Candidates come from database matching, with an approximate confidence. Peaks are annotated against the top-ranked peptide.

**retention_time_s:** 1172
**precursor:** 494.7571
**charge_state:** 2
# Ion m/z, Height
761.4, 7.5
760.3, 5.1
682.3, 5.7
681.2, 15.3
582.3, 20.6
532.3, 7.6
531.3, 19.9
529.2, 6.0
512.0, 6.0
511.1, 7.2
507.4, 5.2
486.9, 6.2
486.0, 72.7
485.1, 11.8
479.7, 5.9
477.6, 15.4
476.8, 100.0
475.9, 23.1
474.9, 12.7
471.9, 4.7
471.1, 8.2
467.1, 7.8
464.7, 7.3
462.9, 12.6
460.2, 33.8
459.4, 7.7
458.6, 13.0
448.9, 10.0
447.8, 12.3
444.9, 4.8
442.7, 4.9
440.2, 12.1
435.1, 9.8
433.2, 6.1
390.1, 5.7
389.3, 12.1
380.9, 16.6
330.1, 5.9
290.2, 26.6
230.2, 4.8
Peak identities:
y2: 290.2
y3: 389.3
y4: 460.2
y5: 531.3
y7++: 380.9
b5: 529.2
b4-H2O: 440.2
b6-H2O: 582.3
parent-H2O++: 486.0
y5 M+1: 532.3
Top hit: EVTQAAVDR
ID confidence: 99%
Close rivals: none close
Modified residues: none
Theoretical neutral mass: 987.4985 Da
Precursor error: +1.1 ppm
Bond coverage: 5 of 8
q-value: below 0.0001
Protein match: Glutamyl-tRNA(Gln) amidotransferase subunit A (gatA, A0AAC9QVC8)
Precursor neutral mass: 987.500 Da

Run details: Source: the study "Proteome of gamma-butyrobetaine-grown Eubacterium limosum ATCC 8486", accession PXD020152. Source organism: Eubacterium limosum. Digestion: trypsin. Instrument = Orbitrap Fusion. Low-resolution MS/MS; allow 0.5 m/z on fragment masses.